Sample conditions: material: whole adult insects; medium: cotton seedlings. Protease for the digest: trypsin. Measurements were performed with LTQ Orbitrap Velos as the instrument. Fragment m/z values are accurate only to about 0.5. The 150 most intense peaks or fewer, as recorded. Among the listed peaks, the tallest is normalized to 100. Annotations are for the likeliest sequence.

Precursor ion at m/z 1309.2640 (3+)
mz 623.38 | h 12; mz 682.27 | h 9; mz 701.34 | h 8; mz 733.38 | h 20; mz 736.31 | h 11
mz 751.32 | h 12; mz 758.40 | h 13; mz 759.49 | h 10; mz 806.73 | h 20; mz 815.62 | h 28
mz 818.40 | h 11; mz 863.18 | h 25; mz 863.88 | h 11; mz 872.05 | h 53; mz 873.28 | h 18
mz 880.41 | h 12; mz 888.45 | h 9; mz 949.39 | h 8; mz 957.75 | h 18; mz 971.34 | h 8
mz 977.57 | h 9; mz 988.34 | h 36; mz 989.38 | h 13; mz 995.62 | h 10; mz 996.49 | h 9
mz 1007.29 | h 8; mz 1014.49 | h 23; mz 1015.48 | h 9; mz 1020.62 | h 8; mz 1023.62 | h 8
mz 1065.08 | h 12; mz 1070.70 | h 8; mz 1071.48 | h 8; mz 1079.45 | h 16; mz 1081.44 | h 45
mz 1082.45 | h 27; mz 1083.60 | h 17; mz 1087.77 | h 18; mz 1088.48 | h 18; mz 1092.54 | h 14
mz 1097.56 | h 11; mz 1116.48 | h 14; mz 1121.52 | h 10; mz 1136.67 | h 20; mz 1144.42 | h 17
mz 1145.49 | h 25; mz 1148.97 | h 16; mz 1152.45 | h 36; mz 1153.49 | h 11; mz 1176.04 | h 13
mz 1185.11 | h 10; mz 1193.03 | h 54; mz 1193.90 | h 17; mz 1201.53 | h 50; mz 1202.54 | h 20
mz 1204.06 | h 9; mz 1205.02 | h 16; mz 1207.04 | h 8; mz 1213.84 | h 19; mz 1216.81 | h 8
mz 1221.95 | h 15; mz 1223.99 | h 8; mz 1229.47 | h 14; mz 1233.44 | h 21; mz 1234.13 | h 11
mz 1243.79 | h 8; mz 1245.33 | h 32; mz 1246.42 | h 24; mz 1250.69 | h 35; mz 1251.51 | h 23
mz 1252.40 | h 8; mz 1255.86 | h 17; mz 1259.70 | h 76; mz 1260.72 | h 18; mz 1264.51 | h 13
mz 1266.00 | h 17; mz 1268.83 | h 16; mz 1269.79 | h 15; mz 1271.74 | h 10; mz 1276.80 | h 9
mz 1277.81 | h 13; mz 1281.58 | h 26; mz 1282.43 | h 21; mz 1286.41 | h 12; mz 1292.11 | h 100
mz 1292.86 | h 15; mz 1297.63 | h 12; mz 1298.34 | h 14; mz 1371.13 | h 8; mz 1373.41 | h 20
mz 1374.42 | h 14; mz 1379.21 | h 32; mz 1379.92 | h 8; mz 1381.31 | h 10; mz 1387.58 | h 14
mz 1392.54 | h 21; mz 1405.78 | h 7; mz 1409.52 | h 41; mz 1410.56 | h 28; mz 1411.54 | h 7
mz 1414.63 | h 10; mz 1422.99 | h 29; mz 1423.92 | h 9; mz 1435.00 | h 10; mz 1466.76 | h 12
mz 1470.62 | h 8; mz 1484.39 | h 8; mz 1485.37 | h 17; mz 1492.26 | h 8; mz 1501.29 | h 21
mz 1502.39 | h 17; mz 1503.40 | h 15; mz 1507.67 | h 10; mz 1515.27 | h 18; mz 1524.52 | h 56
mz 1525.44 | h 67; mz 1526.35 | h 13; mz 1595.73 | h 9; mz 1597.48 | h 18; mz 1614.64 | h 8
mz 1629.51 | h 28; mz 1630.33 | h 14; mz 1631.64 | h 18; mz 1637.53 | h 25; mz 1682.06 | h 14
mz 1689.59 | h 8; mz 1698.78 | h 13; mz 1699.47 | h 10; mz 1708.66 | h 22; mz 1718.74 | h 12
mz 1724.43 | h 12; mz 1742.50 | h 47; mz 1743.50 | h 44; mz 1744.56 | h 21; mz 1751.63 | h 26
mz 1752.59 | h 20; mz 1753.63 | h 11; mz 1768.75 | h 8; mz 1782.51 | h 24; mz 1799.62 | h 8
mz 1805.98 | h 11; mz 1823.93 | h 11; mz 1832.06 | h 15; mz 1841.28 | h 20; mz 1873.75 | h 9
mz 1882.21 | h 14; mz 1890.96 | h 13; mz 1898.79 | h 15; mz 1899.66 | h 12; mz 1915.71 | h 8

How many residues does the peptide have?
A total of 34 residues.

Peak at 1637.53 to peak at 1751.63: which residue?
Observed 114.10, residue mass 114.04, matched to asparagine (N).

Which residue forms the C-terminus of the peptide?
K, lysine.

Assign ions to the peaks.
880.41 (y8), 1081.44 (y10), 1152.45 (y11), 1281.58 (y12), 1409.52 (y13), 1524.52 (y14), 1637.53 (y15), 1751.63 (y16), 1898.79 (y17), 1092.54 (y20++), 1148.97 (y21++), 1405.78 (y25++), 1595.73 (y28++), 988.34 (b8), 1245.33 (b10), 1373.41 (b11), 751.32 (b12++), 1629.51 (b13), 1742.50 (b14), 872.05 (b14++), 1799.62 (b15), 1014.49 (b17++), 1201.53 (b20++), 1387.58 (b23++), 1422.99 (b24++), 1466.76 (b25++), 989.38 (b8 isotope), 1082.45 (y10 isotope), 1153.49 (y11 isotope), 1246.42 (b10 isotope), 1282.43 (y12 isotope), 1374.42 (b11 isotope), 1410.56 (y13 isotope), 1630.33 (b13 isotope), 1743.50 (b14 isotope), 1752.59 (y16 isotope), 1899.66 (y17 isotope)

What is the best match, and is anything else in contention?
NIHEQNHDQEQQQIGNNFNIDQEASNFSNSQAVK
ID confidence: confident
Next best: none

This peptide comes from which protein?
Hexamerin (A0A2D0YV46), residues 55 to 88; number of other genes with the same peptide: 1.